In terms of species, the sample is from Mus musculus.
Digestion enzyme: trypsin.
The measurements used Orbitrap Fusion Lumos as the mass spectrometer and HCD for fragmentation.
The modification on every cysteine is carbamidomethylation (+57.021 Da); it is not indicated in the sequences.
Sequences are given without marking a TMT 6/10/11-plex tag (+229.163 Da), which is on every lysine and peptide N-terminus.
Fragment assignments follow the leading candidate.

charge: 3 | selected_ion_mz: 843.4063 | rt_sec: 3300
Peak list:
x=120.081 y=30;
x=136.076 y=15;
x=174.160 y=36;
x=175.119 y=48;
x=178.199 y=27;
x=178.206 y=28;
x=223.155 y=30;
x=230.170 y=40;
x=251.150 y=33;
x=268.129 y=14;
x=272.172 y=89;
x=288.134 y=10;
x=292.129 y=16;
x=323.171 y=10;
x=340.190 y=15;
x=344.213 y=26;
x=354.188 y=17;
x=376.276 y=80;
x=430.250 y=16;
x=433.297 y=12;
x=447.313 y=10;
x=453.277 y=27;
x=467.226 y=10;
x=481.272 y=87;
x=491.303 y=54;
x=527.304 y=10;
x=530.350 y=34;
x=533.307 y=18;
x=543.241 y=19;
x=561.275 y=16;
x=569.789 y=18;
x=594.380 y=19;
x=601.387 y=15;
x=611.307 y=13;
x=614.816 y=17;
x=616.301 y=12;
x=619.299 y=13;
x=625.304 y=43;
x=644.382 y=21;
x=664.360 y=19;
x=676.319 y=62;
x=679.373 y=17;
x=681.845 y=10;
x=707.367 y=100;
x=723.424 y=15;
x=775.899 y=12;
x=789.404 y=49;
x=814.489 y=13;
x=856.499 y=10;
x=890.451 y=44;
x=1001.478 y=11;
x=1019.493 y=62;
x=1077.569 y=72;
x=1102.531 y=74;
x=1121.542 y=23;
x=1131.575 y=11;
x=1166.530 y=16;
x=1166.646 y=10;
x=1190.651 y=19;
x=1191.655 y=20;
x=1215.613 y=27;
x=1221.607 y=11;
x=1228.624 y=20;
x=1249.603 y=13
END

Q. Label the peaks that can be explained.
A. y1 = 175.119, tag ion = 230.170, b1 = 344.213, b4^2 = 354.188, a2 = 453.277, b2 = 481.272, internal PSTEQ = 543.241, b8^2 = 561.275, b9-H2O^2 = 616.301, y5 = 619.299, b9^2 = 625.304, y6 = 676.319, a4 = 679.373, b10^2 = 681.845, b4 = 707.367, y7 = 789.404, y8 = 890.451, y9-H2O = 1001.478, y9 = 1019.493, y10-CH4SO = 1102.531, b8 = 1121.542, y10 = 1166.530, y11-CH4SO = 1215.613, a9 = 1221.607, b9 = 1249.603

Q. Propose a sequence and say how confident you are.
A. NHPEPSTEQIM[Oxidation]ETLGGNLCR (very strong)

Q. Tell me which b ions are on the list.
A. b1, b2, b4, b8, b9 and b10.